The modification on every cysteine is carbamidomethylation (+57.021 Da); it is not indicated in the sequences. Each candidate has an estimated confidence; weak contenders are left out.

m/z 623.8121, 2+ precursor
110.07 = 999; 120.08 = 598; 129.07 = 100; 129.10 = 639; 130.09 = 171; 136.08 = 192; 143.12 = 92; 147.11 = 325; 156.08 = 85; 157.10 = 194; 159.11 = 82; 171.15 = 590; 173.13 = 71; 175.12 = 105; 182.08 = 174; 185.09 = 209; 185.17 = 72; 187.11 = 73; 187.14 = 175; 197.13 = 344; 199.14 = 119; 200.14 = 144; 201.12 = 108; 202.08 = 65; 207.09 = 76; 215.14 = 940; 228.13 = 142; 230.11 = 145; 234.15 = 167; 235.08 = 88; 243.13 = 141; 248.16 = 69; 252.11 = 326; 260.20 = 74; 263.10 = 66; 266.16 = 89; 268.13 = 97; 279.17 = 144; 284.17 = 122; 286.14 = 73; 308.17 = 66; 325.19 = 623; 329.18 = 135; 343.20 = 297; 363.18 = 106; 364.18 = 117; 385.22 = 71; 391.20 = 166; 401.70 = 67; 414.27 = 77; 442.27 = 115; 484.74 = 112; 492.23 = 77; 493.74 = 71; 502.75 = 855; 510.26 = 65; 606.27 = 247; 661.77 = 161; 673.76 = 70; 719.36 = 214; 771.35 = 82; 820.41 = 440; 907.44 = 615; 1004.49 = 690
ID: EIPSTLNEESK, probability 0.99
PTMs: none | Molecular formula: C52H87N13O22 | Calculated monoisotopic mass: 1245.6089 Da | Source protein: Heat shock protein 26 (HSP26, P15992) | Organism: Saccharomyces cerevisiae | Observed mass: 1245.610 Da
Ions assigned:
mz,ion
129.10,y1-H2O
130.09,y1-NH3
147.11,y1
215.14,a2
234.15,y2
243.13,b2
268.13,int PST-H2O
286.14,int PST
329.18,int TLN
401.70,y7-H2O^2
492.23,y4
493.74,y9-H2O^2
502.75,y9^2
606.27,y5
719.36,y6
820.41,y7
907.44,y8
1004.49,y9

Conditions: Taxon: Saccharomyces cerevisiae. Sample conditions: material: affinity-purified protein complexes from cell lysate; medium: YPD rich medium; time: grown to OD600 1.0; extract: anti-FLAG or IgG bead affinity purification, on-bead trypsin digest. The peptides come from proteins digested with trypsin. Recorded with HCD fragmentation (instrument: Q Exactive HF).